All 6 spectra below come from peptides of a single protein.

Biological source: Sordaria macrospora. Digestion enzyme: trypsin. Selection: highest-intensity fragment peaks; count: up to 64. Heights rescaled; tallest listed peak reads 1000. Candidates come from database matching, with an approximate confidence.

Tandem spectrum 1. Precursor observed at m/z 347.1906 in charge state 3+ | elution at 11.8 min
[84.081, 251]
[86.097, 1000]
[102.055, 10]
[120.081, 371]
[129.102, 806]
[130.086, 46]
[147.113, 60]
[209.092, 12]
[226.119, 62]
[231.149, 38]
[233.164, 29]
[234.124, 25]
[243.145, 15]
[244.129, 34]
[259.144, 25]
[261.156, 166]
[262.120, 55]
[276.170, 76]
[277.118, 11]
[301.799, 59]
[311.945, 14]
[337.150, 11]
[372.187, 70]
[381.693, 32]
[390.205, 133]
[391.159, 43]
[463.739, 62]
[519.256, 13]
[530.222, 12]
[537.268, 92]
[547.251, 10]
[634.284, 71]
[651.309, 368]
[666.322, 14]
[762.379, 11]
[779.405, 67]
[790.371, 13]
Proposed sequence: IFKNFENK
Estimated confidence: 99%
Close rivals: none
Assigned peaks: 84.08: immonium K-17, 86.10: immonium L/I, 102.06: immonium E, 120.08: immonium F, 129.10: y1-18, 130.09: y1-17, 147.11: y1, 233.16: a2, 234.12: int NF-28, 243.15: b2-18, 244.13: y2-17, 261.16: b2, 262.12: int NF, 276.17: int FK, 277.12: int FE, 372.19: y3-18, 381.69: b6-17^2, 390.21: y3, 391.16: int NFE, 463.74: y7^2, 519.26: y4-18, 537.27: y4, 634.28: y5-17, 651.31: y5, 762.38: b6-17, 779.41: b6

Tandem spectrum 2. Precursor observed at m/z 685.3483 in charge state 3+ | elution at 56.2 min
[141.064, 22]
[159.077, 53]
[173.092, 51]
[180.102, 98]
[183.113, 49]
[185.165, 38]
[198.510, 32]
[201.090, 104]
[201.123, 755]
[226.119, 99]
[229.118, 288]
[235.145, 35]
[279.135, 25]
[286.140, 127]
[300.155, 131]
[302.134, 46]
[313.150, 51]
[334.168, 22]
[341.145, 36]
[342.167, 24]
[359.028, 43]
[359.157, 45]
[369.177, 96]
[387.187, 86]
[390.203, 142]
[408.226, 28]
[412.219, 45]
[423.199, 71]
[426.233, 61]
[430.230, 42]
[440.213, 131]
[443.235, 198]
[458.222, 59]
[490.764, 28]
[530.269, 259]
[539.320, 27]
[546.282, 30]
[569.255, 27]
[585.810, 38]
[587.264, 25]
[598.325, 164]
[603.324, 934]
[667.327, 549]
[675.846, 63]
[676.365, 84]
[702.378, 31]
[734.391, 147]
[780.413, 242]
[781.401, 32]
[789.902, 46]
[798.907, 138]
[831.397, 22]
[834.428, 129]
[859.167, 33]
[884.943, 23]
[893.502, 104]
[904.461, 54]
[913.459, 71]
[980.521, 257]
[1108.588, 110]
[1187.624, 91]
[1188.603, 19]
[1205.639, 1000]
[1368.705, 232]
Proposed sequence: DLGTAEVYPQSLIHSPNGR
Estimated confidence: 99%
Close rivals: none
Assigned peaks: 141.06: int GT-18, 159.08: int GT, 173.09: int TA, 201.12: a2, 226.12: int PQ, 229.12: b2, 286.14: b3, 300.16: int AEV, 302.13: int TAE, 313.15: int PQS, 334.17: y6^2, 359.16: int GTAE, 369.18: b4-18, 387.19: b4, 426.23: int PQSL, 430.23: a5, 440.21: b5-18, 443.24: y4, 458.22: b5, 490.76: y9^2, 530.27: y5, 539.32: int PQSLI, 546.28: y10-17^2, 569.26: b6-18, 587.26: b6, 603.32: y11^2, 667.33: y6, 675.85: y12-18^2, 734.39: y13^2, 780.41: y7, 789.90: y14-18^2, 798.91: y14^2, 831.40: b8-18, 834.43: y15^2, 884.94: y16^2, 893.50: y8, 904.46: y17-18^2, 913.46: y17^2, 980.52: y9, 1108.59: y10, 1187.62: y11-18, 1188.60: y11-17, 1205.64: y11, 1368.71: y12

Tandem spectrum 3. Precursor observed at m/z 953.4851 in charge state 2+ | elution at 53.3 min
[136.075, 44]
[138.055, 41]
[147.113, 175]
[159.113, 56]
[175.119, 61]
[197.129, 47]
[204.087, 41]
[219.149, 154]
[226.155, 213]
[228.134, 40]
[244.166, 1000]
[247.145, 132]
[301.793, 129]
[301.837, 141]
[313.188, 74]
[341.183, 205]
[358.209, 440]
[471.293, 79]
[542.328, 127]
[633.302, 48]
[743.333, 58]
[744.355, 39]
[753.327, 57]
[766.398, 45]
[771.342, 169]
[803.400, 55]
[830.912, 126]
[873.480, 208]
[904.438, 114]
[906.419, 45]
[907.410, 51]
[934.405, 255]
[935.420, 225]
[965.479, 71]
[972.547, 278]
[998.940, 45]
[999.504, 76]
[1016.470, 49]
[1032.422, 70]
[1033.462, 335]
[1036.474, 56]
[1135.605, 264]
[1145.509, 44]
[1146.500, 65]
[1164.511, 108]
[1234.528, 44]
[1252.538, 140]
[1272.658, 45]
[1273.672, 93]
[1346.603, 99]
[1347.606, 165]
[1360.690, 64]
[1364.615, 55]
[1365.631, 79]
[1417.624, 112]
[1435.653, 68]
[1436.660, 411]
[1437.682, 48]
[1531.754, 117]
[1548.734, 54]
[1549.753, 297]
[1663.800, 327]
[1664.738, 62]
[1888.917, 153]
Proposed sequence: VFEGNSHYVMSLAINPK
Estimated confidence: 99%
Close rivals: none
Assigned peaks: 136.08: immonium Y, 147.11: y1, 219.15: a2, 226.16: y2-18, 228.13: int IN, 244.17: y2, 247.15: b2, 341.18: y3-17, 358.21: y3, 471.29: y4, 542.33: y5, 753.33: b7-18, 771.34: b7, 873.48: y8, 934.41: b8, 972.55: y9, 1033.46: b9, 1135.61: y10, 1146.50: b10-18, 1164.51: b10, 1234.53: b11-17, 1272.66: y11, 1346.60: b12-18, 1347.61: b12-17, 1364.62: b12, 1435.65: b13, 1531.75: b14-17, 1548.73: b14

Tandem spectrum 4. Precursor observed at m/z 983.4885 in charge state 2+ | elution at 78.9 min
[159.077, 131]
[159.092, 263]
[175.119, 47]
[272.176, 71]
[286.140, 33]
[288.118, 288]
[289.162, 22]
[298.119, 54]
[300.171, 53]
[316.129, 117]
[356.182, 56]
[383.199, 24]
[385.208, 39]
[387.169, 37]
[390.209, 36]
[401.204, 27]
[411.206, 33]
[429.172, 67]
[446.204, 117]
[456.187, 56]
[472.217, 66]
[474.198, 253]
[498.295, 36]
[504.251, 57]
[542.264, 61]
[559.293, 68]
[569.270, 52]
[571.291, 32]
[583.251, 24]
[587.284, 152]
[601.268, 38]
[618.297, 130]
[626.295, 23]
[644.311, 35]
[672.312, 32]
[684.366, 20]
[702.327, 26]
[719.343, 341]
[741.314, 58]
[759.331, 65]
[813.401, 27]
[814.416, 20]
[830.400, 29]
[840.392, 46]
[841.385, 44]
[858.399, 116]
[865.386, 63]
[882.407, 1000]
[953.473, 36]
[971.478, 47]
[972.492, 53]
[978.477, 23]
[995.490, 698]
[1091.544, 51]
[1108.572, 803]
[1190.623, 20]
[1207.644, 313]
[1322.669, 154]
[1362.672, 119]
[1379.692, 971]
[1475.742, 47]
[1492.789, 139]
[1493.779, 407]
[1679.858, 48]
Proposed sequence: SAEWLGDVLIYTNNTNR
Estimated confidence: 99%
Close rivals: none
Assigned peaks: 159.08: b2, 159.09: immonium W, 175.12: y1, 272.18: int WL-28, 286.14: int LGD, 288.12: b3, 289.16: y2, 298.12: int EW-18, 300.17: int WL, 316.13: int EW, 385.21: int LGDV, 387.17: int AEW, 390.21: y3, 446.20: a4, 456.19: b4-18, 472.22: int WLGD, 474.20: b4, 504.25: y4, 569.27: b5-18, 587.28: b5, 601.27: y5-17, 618.30: y5, 626.30: b6-18, 719.34: y6, 741.31: b7-18, 759.33: b7, 830.40: a8, 840.39: b8-18, 858.40: b8, 865.39: y7-17, 882.41: y7, 953.47: b9-18, 971.48: b9, 995.49: y8, 1091.54: y9-17, 1108.57: y9, 1190.62: y10-17, 1207.64: y10, 1322.67: y11, 1362.67: y12-17, 1379.69: y12, 1475.74: y13-17, 1492.79: y13

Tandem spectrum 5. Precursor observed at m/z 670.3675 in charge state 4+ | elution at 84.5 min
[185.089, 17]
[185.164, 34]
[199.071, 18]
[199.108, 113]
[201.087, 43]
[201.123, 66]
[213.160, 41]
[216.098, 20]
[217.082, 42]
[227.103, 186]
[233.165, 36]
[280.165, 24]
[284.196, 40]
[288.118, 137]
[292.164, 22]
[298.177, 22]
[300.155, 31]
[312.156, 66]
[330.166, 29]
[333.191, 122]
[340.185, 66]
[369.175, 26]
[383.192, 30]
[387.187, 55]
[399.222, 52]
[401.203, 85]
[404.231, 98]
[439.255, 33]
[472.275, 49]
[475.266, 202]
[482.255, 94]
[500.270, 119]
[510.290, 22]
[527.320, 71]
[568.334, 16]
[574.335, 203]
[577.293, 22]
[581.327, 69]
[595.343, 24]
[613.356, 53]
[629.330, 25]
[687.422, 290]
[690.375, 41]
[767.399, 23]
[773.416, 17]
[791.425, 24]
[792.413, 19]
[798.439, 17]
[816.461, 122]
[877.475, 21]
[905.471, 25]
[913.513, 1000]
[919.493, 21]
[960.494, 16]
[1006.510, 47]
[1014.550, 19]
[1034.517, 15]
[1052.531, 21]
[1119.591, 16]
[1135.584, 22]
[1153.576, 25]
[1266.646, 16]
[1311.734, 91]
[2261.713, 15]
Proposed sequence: LSEAVLFSQTYKPSLTPELVAAWK
Estimated confidence: 99%
Close rivals: none
Assigned peaks: 185.16: int VL-28, 199.07: int SE-18, 199.11: int TP, 201.09: int EA, 201.12: b2, 213.16: int VL, 216.10: int SQ, 217.08: int SE, 227.10: int PE, 280.17: int PSL-18, 284.20: int AVL, 288.12: int SEA, 292.16: int YK, 298.18: int PSL, 300.16: int EAV, 312.16: b3-18, 330.17: b3, 333.19: y2, 340.19: int PEL, 383.19: b4-18, 387.19: int SEAV, 399.22: int PSLT, 401.20: b4, 404.23: y3, 439.26: int PELV, 472.28: a5, 475.27: y4, 500.27: b5, 510.29: int PELVA, 574.34: y5, 581.33: int PELVAA, 595.34: b6-18, 613.36: b6, 687.42: y6, 767.40: b14-18^2, 816.46: y7, 913.51: y8, 1311.73: y12

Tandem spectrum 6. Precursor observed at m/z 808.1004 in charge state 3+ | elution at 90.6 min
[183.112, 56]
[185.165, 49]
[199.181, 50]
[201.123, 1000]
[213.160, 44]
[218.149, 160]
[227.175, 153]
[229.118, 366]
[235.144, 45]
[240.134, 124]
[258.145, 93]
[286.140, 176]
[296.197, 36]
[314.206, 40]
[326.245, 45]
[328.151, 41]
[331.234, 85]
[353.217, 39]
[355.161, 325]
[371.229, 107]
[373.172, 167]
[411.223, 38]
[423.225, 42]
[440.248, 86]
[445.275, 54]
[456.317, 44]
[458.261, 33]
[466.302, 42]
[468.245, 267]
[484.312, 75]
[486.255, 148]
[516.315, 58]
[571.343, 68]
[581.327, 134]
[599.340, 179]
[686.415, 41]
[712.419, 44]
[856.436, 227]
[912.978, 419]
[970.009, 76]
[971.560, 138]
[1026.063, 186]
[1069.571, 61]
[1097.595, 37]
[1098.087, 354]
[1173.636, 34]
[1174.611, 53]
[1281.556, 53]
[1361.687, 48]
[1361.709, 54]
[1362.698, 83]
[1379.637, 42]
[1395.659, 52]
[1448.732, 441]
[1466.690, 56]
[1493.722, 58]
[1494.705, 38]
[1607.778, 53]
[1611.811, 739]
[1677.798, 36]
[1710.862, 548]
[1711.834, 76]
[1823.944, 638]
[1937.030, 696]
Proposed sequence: DLGSLLLVYSSTSDREGLANLAK
Estimated confidence: 99%
Close rivals: none
Assigned peaks: 185.17: int LV-28, 199.18: int LL-28, 201.12: a2, 213.16: int LV, 218.15: y2, 227.18: int LL, 229.12: b2, 258.15: a3, 286.14: b3, 314.21: y3-17, 326.25: int LLV, 331.23: y3, 355.16: b4-18, 371.23: int LGSL, 373.17: b4, 445.28: y4, 458.26: a5, 468.25: b5-18, 486.26: b5, 516.32: y5, 571.34: a6, 581.33: b6-18, 599.34: b6, 686.42: y7, 712.42: b7, 971.56: y9, 1069.57: y10-17, 1097.60: y21^2, 1361.71: y13, 1448.73: y14, 1611.81: y15, 1710.86: y16, 1823.94: y17, 1937.03: y18

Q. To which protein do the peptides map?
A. Coatomer subunit beta' (SMACR_03013, A0A8S8ZFS9).

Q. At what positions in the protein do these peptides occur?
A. VFEGNSHYVMSLAINPK (135-151), DLGTAEVYPQSLIHSPNGR (345-363), IFKNFENK (416-423), SAEWLGDVLIYTNNTNR (528-544), DLGSLLLVYSSTSDREGLANLAK (697-719), LSEAVLFSQTYKPSLTPELVAAWK (753-776).

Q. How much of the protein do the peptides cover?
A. Of the 855 residues in the protein, the peptides cover 108, or 13%.